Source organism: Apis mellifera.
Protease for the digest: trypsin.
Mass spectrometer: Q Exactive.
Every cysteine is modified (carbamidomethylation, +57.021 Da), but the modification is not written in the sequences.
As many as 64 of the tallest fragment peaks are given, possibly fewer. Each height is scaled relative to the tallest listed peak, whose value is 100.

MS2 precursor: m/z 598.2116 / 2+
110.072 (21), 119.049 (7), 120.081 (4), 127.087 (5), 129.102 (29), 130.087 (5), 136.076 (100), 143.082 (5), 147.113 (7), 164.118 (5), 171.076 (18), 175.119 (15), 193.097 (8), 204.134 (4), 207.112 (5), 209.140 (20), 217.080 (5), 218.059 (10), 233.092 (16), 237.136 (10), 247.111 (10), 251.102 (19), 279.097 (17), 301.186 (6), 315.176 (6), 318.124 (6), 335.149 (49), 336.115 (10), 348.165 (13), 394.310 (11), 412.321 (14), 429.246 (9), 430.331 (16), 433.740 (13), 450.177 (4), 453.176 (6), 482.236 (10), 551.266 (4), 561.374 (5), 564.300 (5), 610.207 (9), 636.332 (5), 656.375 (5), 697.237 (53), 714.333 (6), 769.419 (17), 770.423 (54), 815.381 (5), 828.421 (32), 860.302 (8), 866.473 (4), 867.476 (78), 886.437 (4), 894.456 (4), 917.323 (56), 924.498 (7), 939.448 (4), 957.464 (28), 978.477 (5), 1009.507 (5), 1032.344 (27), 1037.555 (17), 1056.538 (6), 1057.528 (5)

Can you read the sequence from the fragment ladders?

Given a precursor m/z of 598.2116 and a charge of 2+, the neutral mass equals 1194.409 Da.

Reading from the C-terminal end, the y series starts at water plus a proton (19.018):
y1 175.119: +156.101 = R
y2 335.149: +160.030 = C(+57.02)
y3 450.177: +115.028 = D
y4 610.207: +160.030 = C(+57.02)
y5 697.237: +87.030 = S
y6 860.302: +163.065 = Y
y7 917.323: +57.021 = G
y8 1032.344: +115.021 = D
Remainder from the last y ion to MH+: 163.07 = Y

With a proton (1.007) as the starting point, the b ladder from the N-terminus reads:
b2 279.097: +278.090 = maybe D + Y, or F + M, or M + M(+15.99); order not shown
b3 336.115: +57.018 = G

Answer: the peptide is YDGYSCDCR, with calculated mass 1194.407 Da.

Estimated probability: 99%
Peak assignments:
y1: 175.119
y2: 335.149
y3: 450.177
y4: 610.207
y5: 697.237
y6: 860.302
y7: 917.323
y8: 1032.344
b2: 279.097
b3: 336.115
y2-NH3: 318.124
a2: 251.102
immonium Y: 136.076